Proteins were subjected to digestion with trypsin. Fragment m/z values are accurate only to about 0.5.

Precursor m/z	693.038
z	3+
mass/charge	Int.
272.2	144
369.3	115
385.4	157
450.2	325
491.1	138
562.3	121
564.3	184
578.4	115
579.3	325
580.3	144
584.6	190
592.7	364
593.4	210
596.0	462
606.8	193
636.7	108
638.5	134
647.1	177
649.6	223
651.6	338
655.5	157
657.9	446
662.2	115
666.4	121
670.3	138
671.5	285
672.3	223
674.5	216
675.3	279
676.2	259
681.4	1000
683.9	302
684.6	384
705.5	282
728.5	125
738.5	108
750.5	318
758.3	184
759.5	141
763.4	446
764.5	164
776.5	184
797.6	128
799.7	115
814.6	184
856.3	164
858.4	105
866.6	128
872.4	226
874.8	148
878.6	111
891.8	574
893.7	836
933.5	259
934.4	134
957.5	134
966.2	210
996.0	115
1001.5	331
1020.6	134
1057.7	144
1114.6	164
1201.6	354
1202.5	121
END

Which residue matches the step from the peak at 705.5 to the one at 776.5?
gap=71.0; residue=alanine (A); residue mass=71.0

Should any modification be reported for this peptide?
The answer is no.

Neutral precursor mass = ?
In daltons, 2076.092, from (m/z − 1.00728) × 3.

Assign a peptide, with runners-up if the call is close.
LFTNTQAPAISGIALETAMK
Match probability: 99%

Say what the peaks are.
450.2 [y4], 579.3 [y5], 763.4 [y7], 933.5 [y9], 1020.6 [y10], 651.6 [y13++], 705.5 [b6], 776.5 [b7], 1057.7 [b10], 1201.6 [b12], 657.9 [b13++], 814.6 [b16++], 966.2 [b19++], 562.3 [y5-NH3], 675.3 [y6-NH3], 684.6 [b14-H2O++], 858.4 [y17++ or y8-H2O], 580.3 [y5 isotope], 764.5 [y7 isotope], 934.4 [y9 isotope], 1202.5 [b12 isotope]

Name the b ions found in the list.
b6, b7, b10, b12, b13, b16 and b19.